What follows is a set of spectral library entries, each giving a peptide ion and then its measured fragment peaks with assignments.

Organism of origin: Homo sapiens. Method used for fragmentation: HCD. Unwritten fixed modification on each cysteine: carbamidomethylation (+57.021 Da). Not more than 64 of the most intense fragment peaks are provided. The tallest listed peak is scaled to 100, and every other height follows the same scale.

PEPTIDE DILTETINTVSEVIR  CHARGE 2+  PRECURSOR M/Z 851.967
120.081 Th, 87
129.103 Th, 21
136.076 Th, 34
169.134 Th, 8
173.092 Th, 9
175.119 Th, 31 "y1"
187.144 Th, 10 "int LT-CO"
197.129 Th, 28 "int LT-H2O"
201.123 Th, 98 "a2"
211.144 Th, 8
213.087 Th, 9
215.139 Th, 40 "int LT"
226.118 Th, 8
228.135 Th, 19 "int IN"
229.099 Th, 7
229.119 Th, 89 "b2"
240.098 Th, 17
244.093 Th, 27
258.108 Th, 24
261.156 Th, 7
263.139 Th, 52
272.171 Th, 19
277.117 Th, 8
286.121 Th, 30
296.199 Th, 7
300.157 Th, 9
314.135 Th, 9
315.130 Th, 17
342.202 Th, 31 "b3"
357.178 Th, 7
358.174 Th, 24
369.176 Th, 18
383.194 Th, 7
387.272 Th, 15 "y3"
425.240 Th, 18 "b4-H2O"
427.224 Th, 9
435.235 Th, 10
443.253 Th, 16 "b4"
449.186 Th, 50
461.276 Th, 9
526.288 Th, 8
548.253 Th, 37
554.286 Th, 8 "b5-H2O"
603.346 Th, 46 "y5"
607.305 Th, 8
619.289 Th, 34
655.333 Th, 8 "b6-H2O"
702.415 Th, 26 "y6"
730.447 Th, 19
747.414 Th, 10
803.475 Th, 29
860.507 Th, 9
900.490 Th, 18
917.508 Th, 100 "y8"
923.480 Th, 26
988.565 Th, 9
1030.589 Th, 47 "y9"
1036.553 Th, 18
1117.608 Th, 20
1131.639 Th, 79 "y10"
1230.696 Th, 16
1260.679 Th, 51 "y11"
1361.724 Th, 58 "y12"
1474.804 Th, 8 "y13"
Confidence in the match: 99%

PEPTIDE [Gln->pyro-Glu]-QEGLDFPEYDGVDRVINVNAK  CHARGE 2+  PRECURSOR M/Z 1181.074
129.102 Th, 10 "y1-H2O"
130.086 Th, 4 "y1-NH3"
147.113 Th, 13 "y1"
218.150 Th, 14 "y2"
221.727 Th, 7
227.104 Th, 9 "int PE"
230.760 Th, 5
285.156 Th, 4 "int VNA"
286.140 Th, 33 "int GLD"
315.168 Th, 12 "y3-NH3"
328.166 Th, 7
332.193 Th, 37 "y3"
383.192 Th, 35 "a4"
411.188 Th, 34 "b4"
431.267 Th, 14 "y4"
505.202 Th, 15
508.208 Th, 8 "b5-H2O"
511.255 Th, 5
526.215 Th, 100 "b5"
545.305 Th, 23 "y5"
592.851 Th, 14
629.815 Th, 7
630.319 Th, 8
637.548 Th, 4
645.301 Th, 6
673.294 Th, 14
689.162 Th, 5
703.354 Th, 5
729.370 Th, 5
731.900 Th, 8
732.389 Th, 5
836.948 Th, 8
844.934 Th, 49 "y15 2+"
845.959 Th, 15
910.489 Th, 7
913.584 Th, 13
916.094 Th, 6
918.468 Th, 43 "y16 2+"
918.968 Th, 55 "y16 2+ 13C"
976.011 Th, 9
1061.078 Th, 8
1172.114 Th, 13
1172.565 Th, 22 "precursor-NH3 2+"
1173.601 Th, 11
1184.721 Th, 37
1186.708 Th, 6
1258.674 Th, 10
1299.707 Th, 16 "y12"
1300.764 Th, 10
1357.715 Th, 7
1358.712 Th, 7
1462.841 Th, 10
1472.800 Th, 6
1557.521 Th, 4
1591.897 Th, 10
1671.943 Th, 11
1688.959 Th, 74
1689.871 Th, 50
1690.957 Th, 16
1702.343 Th, 5
1816.940 Th, 15
1836.019 Th, 8
1931.016 Th, 11
1963.812 Th, 5
Confidence in the match: 99%

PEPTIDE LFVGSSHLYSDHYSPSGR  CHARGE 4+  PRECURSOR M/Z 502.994
110.072 Th, 39 "immonium H"
120.081 Th, 100 "immonium F"
129.103 Th, 5 "int VG-CO"
136.076 Th, 23 "immonium Y"
157.098 Th, 7 "int VG"
159.113 Th, 4
175.119 Th, 9 "y1"
199.181 Th, 4
219.150 Th, 26 "int FV-CO"
223.156 Th, 5 "int HL-CO"
225.099 Th, 10 "int SH"
233.165 Th, 85 "a2"
247.145 Th, 4 "int FV"
251.150 Th, 8 "int HL"
261.160 Th, 26 "b2"
281.051 Th, 5
299.062 Th, 9
301.129 Th, 5 "int HY"
312.131 Th, 5 "int SSH"
319.173 Th, 5 "y3"
338.183 Th, 5 "int SHL"
341.159 Th, 5
369.152 Th, 8 "int GSSH"
399.199 Th, 5 "y4-NH3"
402.195 Th, 13 "y7 2+"
416.226 Th, 54 "y4"
454.241 Th, 7
468.222 Th, 6
473.246 Th, 4
473.555 Th, 4 "y12 3+"
473.887 Th, 4 "y12 3+ 13C"
478.715 Th, 7
482.237 Th, 12
485.250 Th, 5 "y5-H2O"
492.713 Th, 8
519.739 Th, 4
528.251 Th, 12
542.248 Th, 8
544.579 Th, 6
544.913 Th, 6
550.582 Th, 15 "y15 3+"
575.752 Th, 5 "y10-H2O 2+"
577.602 Th, 5
581.309 Th, 8
583.607 Th, 9 "y16 3+"
584.756 Th, 15 "y10 2+"
616.274 Th, 7
641.298 Th, 12 "y11 2+"
645.295 Th, 5
648.317 Th, 4 "y6-H2O"
666.323 Th, 57 "y6"
709.826 Th, 8 "y12 2+"
744.363 Th, 4
753.347 Th, 4 "y13 2+"
803.381 Th, 19 "y7"
816.362 Th, 5 "y15-H2O 2+"
818.421 Th, 4
825.371 Th, 15 "y15 2+"
847.358 Th, 8
946.425 Th, 11
984.411 Th, 4
1005.437 Th, 9 "y9"
1168.505 Th, 16 "y10"
1281.590 Th, 6 "y11"
Confidence in the match: 99%